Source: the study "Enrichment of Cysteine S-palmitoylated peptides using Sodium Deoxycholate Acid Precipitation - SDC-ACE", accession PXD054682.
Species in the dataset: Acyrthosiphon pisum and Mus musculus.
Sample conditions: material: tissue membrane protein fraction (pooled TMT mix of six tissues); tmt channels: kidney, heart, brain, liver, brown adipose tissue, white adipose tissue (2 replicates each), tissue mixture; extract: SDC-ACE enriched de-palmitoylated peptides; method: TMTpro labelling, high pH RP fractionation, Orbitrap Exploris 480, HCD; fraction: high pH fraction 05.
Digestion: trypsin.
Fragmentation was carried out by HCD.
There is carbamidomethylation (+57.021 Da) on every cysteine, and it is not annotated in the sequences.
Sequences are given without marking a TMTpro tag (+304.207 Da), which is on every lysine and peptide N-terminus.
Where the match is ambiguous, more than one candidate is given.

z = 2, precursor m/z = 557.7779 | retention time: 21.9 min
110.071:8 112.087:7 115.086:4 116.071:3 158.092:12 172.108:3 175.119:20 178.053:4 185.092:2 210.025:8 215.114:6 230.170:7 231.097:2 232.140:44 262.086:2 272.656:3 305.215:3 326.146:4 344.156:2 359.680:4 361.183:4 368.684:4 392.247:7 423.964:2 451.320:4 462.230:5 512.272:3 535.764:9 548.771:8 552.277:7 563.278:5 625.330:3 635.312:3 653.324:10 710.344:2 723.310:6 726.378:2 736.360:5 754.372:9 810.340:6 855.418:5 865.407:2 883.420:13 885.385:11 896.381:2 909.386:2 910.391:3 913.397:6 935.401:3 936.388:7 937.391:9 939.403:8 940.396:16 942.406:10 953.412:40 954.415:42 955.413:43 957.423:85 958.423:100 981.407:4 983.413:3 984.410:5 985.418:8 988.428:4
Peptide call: SCTTEGR
Estimated confidence: almost certain
PTMs: only the fixed ones
Precursor error: +0.3 ppm
Backbone bonds with an ion: 6 of 6
Measured neutral mass: 1113.541 Da
Peptide ends: one end was not made by the enzyme
Annotated peaks: Imm-R-NH3 (112.09); y(1)-NH3 (158.09); y(1) (175.12); y(2)-NH3 (215.11); y(2) (232.14); intact tag (305.22); y(3)-NH3 (344.16); y(3) (361.18); b(1) (392.25); y(4) (462.23); p-H2O^2 (548.77); b(2) (552.28); y(5) (563.28); a(3) (625.33); b(3)-H2O (635.31); b(3) (653.32); y(6) (723.31); a(4) (726.38); b(4)-H2O (736.36); b(4) (754.37); a(5) (855.42); b(5)-H2O (865.41); b(5) (883.42)